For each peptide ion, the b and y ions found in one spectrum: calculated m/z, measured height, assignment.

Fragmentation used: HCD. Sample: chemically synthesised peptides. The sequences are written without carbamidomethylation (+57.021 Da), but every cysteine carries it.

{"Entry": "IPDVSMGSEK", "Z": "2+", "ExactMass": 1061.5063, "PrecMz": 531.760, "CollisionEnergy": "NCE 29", "mass": [147.113, 211.144, 276.155, 326.171, 363.187, 420.209, 425.239, 475.218, 551.249, 638.281, 737.350, 852.377, 949.430], "abundance": [6, 4, 1, 2, 1, 4, 1, 100, 3, 17, 14, 25, 26], "label": ["y1", "b2", "y2", "b3", "y3", "y4", "b4", "y9++", "y5", "y6", "y7", "y8", "y9"]}

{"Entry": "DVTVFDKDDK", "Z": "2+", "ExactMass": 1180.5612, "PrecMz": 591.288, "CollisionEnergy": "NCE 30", "mass": [147.113, 215.103, 262.140, 316.150, 377.167, 384.182, 415.219, 433.716, 484.240, 505.262, 533.774, 620.289, 767.357, 805.409, 866.425, 920.436, 967.473, 1035.463], "abundance": [11, 47, 35, 31, 9, 8, 5, 7, 38, 23, 5, 19, 100, 1, 40, 16, 73, 4], "label": ["y1", "b2", "y2", "b3", "y3", "y6++", "b4", "y7++", "y8++", "y4", "y9++", "y5", "y6", "b7", "y7", "b8", "y8", "b9"]}

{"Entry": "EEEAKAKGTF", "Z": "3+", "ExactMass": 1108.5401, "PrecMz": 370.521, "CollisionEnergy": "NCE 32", "mass": [166.086, 259.092, 267.134, 324.155, 326.195, 361.713, 422.214, 426.235, 452.250, 472.738, 490.756, 523.287, 651.382, 722.420], "abundance": [100, 8, 10, 2, 13, 15, 2, 2, 19, 11, 3, 48, 13, 7], "label": ["y1", "b2", "y2", "y3", "y6++", "y7++", "b8++", "y8++", "y4", "b9++", "y9++", "y5", "y6", "y7"]}

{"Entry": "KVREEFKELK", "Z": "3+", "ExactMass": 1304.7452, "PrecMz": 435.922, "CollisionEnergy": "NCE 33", "mass": [147.113, 192.640, 228.171, 257.161, 259.171, 260.197, 321.682, 332.705, 384.272, 389.239, 395.216, 397.226, 459.264, 513.314, 517.334, 523.785, 539.798, 580.327, 589.332, 642.357, 664.403, 789.425, 793.445, 917.520, 922.488, 1046.563], "abundance": [100, 1, 1, 2, 3, 87, 4, 20, 3, 20, 7, 1, 23, 4, 15, 34, 15, 29, 88, 15, 6, 41, 1, 6, 2, 3], "label": ["y1", "b3++", "b2", "b4++", "y4++", "y2", "b5++", "y5++", "b3", "y3", "b6++", "y6++", "b7++", "b4", "y4", "b8++", "y8++", "b9++", "y9++", "b5", "y5", "b6", "y6", "b7", "y7", "b8"]}

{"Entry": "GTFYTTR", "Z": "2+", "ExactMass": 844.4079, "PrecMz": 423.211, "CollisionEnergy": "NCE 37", "mass": [159.076, 175.119, 276.167, 344.177, 377.214, 540.278, 687.346], "abundance": [11, 100, 11, 8, 57, 73, 28], "label": ["b2", "y1", "y2", "y5++", "y3", "y4", "y5"]}

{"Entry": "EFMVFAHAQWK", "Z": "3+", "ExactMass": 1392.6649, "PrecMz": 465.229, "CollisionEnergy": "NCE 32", "mass": [147.113, 277.118, 333.192, 335.177, 370.696, 444.230, 461.251, 493.764, 507.227, 532.288, 559.284, 632.818, 669.347, 740.384, 887.452, 986.521], "abundance": [13, 5, 17, 78, 38, 100, 10, 50, 1, 41, 19, 1, 38, 42, 36, 6], "label": ["y1", "b2", "y2", "y5++", "y6++", "y7++", "y3", "y8++", "b4", "y4", "y9++", "y10++", "y5", "y6", "y7", "y8"]}

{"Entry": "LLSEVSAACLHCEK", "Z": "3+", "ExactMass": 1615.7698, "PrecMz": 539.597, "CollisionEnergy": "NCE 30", "mass": [147.113, 227.175, 314.207, 436.186, 459.202, 494.721, 538.237, 573.245, 587.771, 652.292, 686.329, 695.808, 752.350, 846.360, 917.397, 988.434, 1075.466, 1174.534], "abundance": [15, 35, 5, 16, 11, 11, 44, 22, 47, 10, 9, 100, 19, 22, 29, 20, 39, 10], "label": ["y1", "b2", "b3", "y3", "y7++", "y8++", "y9++", "y4", "y10++", "y11++", "y5", "y12++", "y13++", "y6", "y7", "y8", "y9", "y10"]}

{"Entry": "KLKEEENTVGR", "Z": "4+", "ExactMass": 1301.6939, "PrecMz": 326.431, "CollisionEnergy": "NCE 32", "mass": [175.119, 232.140, 242.186, 331.209, 379.208, 436.230, 628.366, 757.409, 871.452], "abundance": [18, 100, 6, 15, 2, 2, 1, 2, 1], "label": ["y1", "y2", "b2", "y3", "b6++", "b7++", "b5", "b6", "b7"]}

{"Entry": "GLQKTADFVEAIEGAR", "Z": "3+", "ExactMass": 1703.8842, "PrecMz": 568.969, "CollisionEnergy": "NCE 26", "mass": [171.113, 175.119, 246.156, 273.156, 299.171, 300.179, 303.178, 308.674, 357.693, 373.196, 422.730, 427.266, 431.227, 432.220, 480.761, 528.314, 545.304, 580.801, 599.351, 616.341, 637.343, 701.864, 703.867, 714.378, 745.384, 767.897, 844.452, 861.446, 960.515, 1089.557, 1106.548, 1160.595, 1177.585, 1278.632], "abundance": [6, 7, 4, 11, 5, 1, 61, 3, 2, 4, 4, 2, 13, 91, 16, 2, 61, 15, 3, 81, 1, 1, 3, 21, 100, 3, 8, 71, 21, 7, 1, 12, 1, 1], "label": ["b2", "y1", "y2", "y5++", "b3", "b6++", "y3", "y6++", "b7++", "y7++", "y8++", "b4", "b8++", "y4", "b9++", "b5", "y5", "b11++", "b6", "y6", "b12++", "b13++", "y13++", "b7", "y7", "y14++", "y8", "b8", "b9", "b10", "y10", "b11", "y11", "y12"]}

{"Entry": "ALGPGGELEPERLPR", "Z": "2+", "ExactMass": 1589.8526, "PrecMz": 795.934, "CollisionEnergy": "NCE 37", "mass": [175.119, 185.128, 242.150, 272.172, 385.256, 396.224, 448.751, 505.293, 541.357, 569.814, 582.288, 598.325, 626.836, 675.362, 695.372, 703.873, 760.415, 767.452, 824.415, 896.495, 1009.579, 1050.510, 1195.643, 1206.611, 1252.664, 1319.695, 1349.717, 1406.739, 1416.748], "abundance": [27, 20, 10, 32, 22, 3, 5, 27, 26, 3, 8, 6, 4, 62, 29, 100, 24, 45, 7, 6, 9, 5, 4, 9, 4, 2, 3, 7, 6], "label": ["y1", "b2", "b3", "y2", "y3", "b5", "y7++", "y8++", "y4", "y9++", "b7", "y10++", "y11++", "y12++", "b8", "y13++", "y14++", "y6", "b9", "y7", "y8", "b11", "y10", "b12", "y11", "b13", "y12", "y13", "b14"]}

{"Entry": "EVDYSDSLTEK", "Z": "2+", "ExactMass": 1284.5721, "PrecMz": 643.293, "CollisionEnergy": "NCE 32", "mass": [147.113, 229.118, 276.155, 344.145, 377.203, 471.724, 490.287, 577.319, 692.346, 779.378, 942.441, 1057.468, 1156.537], "abundance": [9, 14, 12, 7, 33, 2, 9, 30, 33, 100, 34, 65, 1], "label": ["y1", "b2", "y2", "b3", "y3", "y8++", "y4", "y5", "y6", "y7", "y8", "y9", "y10"]}

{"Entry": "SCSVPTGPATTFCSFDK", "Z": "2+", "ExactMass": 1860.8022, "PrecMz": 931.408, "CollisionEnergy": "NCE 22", "mass": [147.113, 248.070, 262.140, 335.102, 434.170, 496.240, 632.271, 656.271, 689.292, 714.827, 764.361, 803.339, 807.877, 857.382, 904.387, 1005.435, 1059.478, 1173.525, 1230.546, 1331.594, 1366.577, 1428.646, 1527.715, 1614.747], "abundance": [1, 11, 1, 13, 23, 2, 2, 2, 3, 64, 5, 2, 5, 1, 3, 2, 1, 8, 8, 3, 1, 100, 1, 3], "label": ["y1", "b2", "y2", "b3", "b4", "y4", "b6", "y5", "b7", "y13++", "y14++", "y6", "y15++", "b9", "y7", "y8", "b11", "y10", "y11", "y12", "b13", "y13", "y14", "y15"]}

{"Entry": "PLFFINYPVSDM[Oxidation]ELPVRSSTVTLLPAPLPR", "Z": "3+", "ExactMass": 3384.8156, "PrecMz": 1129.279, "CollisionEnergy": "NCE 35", "mass": [175.119, 211.144, 272.172, 358.213, 482.309, 505.281, 553.346, 618.365, 650.398, 732.408, 754.451, 763.482, 852.512, 876.567, 895.471, 909.054, 973.575, 977.614, 1047.093, 1104.606, 1148.122, 1197.657, 1246.183, 1264.762, 1327.715, 1351.794, 1384.736, 1514.812, 1557.833, 1588.347], "abundance": [4, 100, 7, 98, 7, 56, 1, 13, 18, 11, 1, 5, 18, 3, 8, 22, 4, 4, 13, 3, 4, 3, 56, 2, 13, 4, 27, 7, 4, 3], "label": ["y1", "b2", "y2", "b3", "y4", "b4", "y5", "b5", "y6", "b6", "y14++", "y7", "y16++", "y8", "b7", "y17++", "y18++", "y9", "y19++", "y20++", "y21++", "y22++", "y23++", "y12", "y24++", "y13", "y25++", "y27++", "b28++", "y28++"]}

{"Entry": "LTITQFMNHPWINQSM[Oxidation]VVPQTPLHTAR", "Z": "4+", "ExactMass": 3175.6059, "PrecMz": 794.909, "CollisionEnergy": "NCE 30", "mass": [175.119, 215.139, 299.177, 347.204, 347.703, 398.227, 429.271, 462.257, 484.263, 510.783, 560.317, 683.369, 685.340, 694.399, 726.885, 795.447, 798.903, 862.932, 906.448, 923.506, 950.471, 979.966, 1020.559, 1046.044, 1079.035, 1119.627, 1218.695], "abundance": [3, 21, 1, 1, 2, 1, 4, 1, 3, 38, 5, 2, 1, 17, 3, 85, 1, 3, 3, 4, 4, 4, 100, 3, 2, 7, 2], "label": ["y1", "b2", "y5++", "y3", "y6++", "y7++", "b4", "y8++", "y4", "y9++", "y10++", "y12++", "b11++", "y6", "y13++", "y7", "b13++", "b14++", "b15++", "y8", "y24+++", "b16++", "y9", "y18++", "b18++", "y10", "y11"]}